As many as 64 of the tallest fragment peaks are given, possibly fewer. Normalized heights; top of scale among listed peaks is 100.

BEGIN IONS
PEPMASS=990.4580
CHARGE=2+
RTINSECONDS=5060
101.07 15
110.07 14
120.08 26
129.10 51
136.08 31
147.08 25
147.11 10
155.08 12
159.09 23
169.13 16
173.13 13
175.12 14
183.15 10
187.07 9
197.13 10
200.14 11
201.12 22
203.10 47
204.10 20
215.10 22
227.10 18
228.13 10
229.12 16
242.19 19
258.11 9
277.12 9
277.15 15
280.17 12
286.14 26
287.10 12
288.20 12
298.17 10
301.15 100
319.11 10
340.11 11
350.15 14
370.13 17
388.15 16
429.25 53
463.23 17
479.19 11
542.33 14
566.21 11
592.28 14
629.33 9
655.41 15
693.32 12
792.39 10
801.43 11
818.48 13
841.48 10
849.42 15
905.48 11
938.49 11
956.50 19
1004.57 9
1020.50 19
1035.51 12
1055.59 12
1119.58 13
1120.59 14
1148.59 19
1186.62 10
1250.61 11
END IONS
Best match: VDAADEEMVDLVEM(ox)EIR
Probability correct: 0.90
Also possible: -
PTMs: oxidation on M14
Cleavages seen: 10 of 16
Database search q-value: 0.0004
Residues the ladder does not order: V1-D2, A4-E7, E13-E15
Peak identities: y1 at 175.12; b2 at 215.10; b3 at 286.14; y2 at 288.20; y5-CH4SO at 629.33; y5 at 693.32; y6 at 792.39; y7-CH4SO at 841.48; y7 at 905.48; y8-CH4SO at 956.50; y8 at 1020.50; y9 at 1119.58; y9 isotope at 1120.59; y10-CH4SO at 1186.62; y10 at 1250.61

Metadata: The specimen is from Drosophila melanogaster. Digestion of the proteins employed trypsin. Fragmentation was carried out by HCD, with Q Exactive as the instrument.